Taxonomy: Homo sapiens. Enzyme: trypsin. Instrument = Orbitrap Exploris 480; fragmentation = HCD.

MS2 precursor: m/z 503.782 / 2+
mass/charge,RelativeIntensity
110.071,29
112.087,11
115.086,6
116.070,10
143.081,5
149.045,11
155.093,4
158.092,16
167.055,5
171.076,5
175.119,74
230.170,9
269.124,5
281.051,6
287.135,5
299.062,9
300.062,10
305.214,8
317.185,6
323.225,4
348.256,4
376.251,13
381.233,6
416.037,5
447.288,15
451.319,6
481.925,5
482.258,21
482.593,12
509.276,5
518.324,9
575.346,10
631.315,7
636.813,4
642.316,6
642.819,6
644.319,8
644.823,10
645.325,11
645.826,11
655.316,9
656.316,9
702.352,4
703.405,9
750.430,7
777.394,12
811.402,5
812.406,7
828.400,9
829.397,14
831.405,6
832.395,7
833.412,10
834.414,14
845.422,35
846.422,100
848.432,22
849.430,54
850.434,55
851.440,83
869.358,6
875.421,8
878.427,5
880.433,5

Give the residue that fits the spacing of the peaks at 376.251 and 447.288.
Spacing 71.037 -> alanine (A), residue mass 71.037.

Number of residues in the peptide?
A total of 7 residues.

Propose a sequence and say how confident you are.
[+304.2071]-AAAGQER
Probability: 0.99

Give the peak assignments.
175.119	y1
631.315	y6
376.251	b1
447.288	b2
518.324	b3
575.346	b4
703.405	b5
158.092	y1-NH3
287.135	y2-NH3
348.256	a1
112.087	immonium R-NH3
305.214	cleaved tag

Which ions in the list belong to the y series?
y1 and y6.

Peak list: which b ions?
b1, b2, b3, b4 and b5.

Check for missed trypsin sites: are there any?
Count: 0.